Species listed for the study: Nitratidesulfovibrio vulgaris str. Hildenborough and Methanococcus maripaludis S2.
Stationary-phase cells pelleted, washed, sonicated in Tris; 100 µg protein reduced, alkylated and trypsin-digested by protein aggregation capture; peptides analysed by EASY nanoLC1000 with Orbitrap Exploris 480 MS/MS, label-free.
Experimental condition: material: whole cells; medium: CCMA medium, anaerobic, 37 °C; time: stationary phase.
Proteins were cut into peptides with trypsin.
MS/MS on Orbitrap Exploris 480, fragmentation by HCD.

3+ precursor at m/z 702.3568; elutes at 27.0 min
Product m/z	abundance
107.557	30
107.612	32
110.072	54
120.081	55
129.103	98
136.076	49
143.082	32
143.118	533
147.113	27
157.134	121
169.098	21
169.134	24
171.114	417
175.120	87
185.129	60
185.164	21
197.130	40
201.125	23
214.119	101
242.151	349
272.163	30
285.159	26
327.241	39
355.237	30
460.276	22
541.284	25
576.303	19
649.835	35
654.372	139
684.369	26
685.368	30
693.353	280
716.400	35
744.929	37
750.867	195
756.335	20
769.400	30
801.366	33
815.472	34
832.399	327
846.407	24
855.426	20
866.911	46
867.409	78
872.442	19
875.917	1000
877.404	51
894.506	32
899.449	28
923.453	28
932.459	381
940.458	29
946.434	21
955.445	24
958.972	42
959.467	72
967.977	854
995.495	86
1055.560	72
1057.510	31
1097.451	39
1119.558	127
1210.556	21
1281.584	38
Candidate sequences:
1. AVALSYDSFRPEDISAHAR [very high]
Mods: none
Elemental formula: C92H141N27O30
Monoisotopic mass: 2104.0338 Da
Precursor mass error: +7.0 ppm
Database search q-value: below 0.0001
Protein: 5'-nucleotidase SurE (surE, Q72A55)
Location: 123-141
Taxon: Nitratidesulfovibrio vulgaris
Precursor neutral mass: 2104.049 Da
Stretches of unproven order: A1-V2, P11-E12, S15-A18
Fragment ions:
875.917,y15 2+
967.977,y17 2+
143.118,a2
171.114,b2
932.459,y16 2+
242.151,b3
832.399,y14 2+
693.353,y12 2+
750.867,y13 2+
654.372,y6
157.134,int AL-CO
175.120,y1
995.495,y9
867.409,y15-NH3 2+
959.467,y17-NH3 2+
185.129,int AL
120.081,immonium F
110.072,immonium H
136.076,immonium Y
866.911,y15-H2O 2+
958.972,y17-H2O 2+
327.241,a4
649.835,y11 2+
769.400,y7
355.237,b4
272.163,int ALS
923.453,y16-H2O 2+
541.284,y5
201.125,int LS
576.303,y10 2+